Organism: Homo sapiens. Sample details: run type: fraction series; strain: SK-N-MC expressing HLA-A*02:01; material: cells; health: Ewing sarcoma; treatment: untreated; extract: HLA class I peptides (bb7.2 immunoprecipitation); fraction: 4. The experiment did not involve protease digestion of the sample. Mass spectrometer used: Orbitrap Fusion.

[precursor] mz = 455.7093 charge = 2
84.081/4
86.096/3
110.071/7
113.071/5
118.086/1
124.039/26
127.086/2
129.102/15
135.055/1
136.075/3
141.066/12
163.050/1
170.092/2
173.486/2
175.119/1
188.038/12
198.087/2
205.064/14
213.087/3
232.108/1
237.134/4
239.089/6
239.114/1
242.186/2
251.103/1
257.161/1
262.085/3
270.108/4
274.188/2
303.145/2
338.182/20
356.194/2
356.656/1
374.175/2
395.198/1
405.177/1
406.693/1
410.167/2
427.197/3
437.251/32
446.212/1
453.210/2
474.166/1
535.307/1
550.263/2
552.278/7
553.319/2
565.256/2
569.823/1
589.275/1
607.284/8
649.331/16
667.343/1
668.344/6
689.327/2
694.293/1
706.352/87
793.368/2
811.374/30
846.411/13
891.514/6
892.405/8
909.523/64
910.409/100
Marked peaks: [(118.086, "y1"), (136.075, "immonium Y"), (141.066, "b2-CH4SO"), (198.087, "b3-CH4SO"), (205.064, "b2"), (257.161, "y2-NH3"), (262.085, "b3"), (270.108, "int. GPD"), (274.188, "y2"), (395.198, "y7-CH4SO++"), (410.167, "b5-CH4SO"), (427.197, "y7++"), (437.251, "y3"), (474.166, "b5"), (552.278, "y4"), (649.331, "y5"), (689.327, "y6-NH3"), (706.352, "y6"), (910.409, "precursor")]
Possible identities:
#1 GM[Oxidation]GPDYRV, very strong, 99%
Modified residues: oxidation on M2 | Chemical formula: C38H59N11O13S | Calculated monoisotopic mass: 909.4015 Da | Error: +2.8 ppm | Matched intensity: 51% | Bond coverage: 7 of 7 | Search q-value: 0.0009 | From protein: Proteasome subunit alpha type-2 (PSMA2, P25787) | Organism: Homo sapiens | Precursor neutral mass: 909.404 Da | Order not shown by the fragments: none